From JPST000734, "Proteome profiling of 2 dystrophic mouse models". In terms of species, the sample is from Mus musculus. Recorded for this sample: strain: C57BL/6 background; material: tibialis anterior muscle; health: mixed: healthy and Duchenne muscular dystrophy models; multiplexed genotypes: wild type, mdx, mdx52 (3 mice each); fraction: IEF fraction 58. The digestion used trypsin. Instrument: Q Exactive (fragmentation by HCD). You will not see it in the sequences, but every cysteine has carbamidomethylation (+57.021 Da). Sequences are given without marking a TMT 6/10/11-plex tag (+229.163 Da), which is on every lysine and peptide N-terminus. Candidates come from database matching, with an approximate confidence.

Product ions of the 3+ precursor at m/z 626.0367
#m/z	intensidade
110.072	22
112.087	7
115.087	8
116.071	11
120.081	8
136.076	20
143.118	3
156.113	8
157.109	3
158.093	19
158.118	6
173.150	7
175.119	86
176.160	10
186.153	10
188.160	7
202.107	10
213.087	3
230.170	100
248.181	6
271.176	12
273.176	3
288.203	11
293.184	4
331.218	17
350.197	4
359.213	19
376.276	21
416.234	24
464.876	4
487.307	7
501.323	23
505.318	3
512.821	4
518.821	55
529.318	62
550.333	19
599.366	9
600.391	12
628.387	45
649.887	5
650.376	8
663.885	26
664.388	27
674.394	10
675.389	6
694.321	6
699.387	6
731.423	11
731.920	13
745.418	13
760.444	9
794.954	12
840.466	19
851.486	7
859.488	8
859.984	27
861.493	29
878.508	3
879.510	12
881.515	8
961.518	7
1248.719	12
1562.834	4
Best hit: EGIVPDKEYVLR
Confidence in the match: 99%
Chemical formula: C80[13C]8H144N18[15N]2O24; Bond coverage: 10 of 11; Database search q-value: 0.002; Protein: Titin (Ttn, A2ASS6); Protein positions: 16137-16148; Organism: Mus musculus; Stretches of unproven order: P5-D6
Fragment ions:
m/z 230.170: tag ion
m/z 175.119: y1
m/z 529.318: b3
m/z 518.821: y6++
m/z 628.387: b4
m/z 664.388: b8++ iso1
m/z 663.885: b8++
m/z 416.234: b2
m/z 501.323: a3
m/z 136.076: immonium Y
m/z 550.333: y4
m/z 359.213: b1
m/z 840.466: b6
m/z 158.093: y1-NH3
m/z 331.218: a1
m/z 745.418: b9++
m/z 1248.719: y8
m/z 600.391: a4
m/z 271.176: y2-NH3
m/z 794.954: b10++
m/z 288.203: y2
m/z 674.394: y9++
m/z 599.366: b7++
m/z 961.518: internal PDKEYV
m/z 487.307: internal KE
m/z 112.087: immonium R-NH3
m/z 699.387: internal PDKE
m/z 213.087: internal PD
m/z 157.109: y1-H2O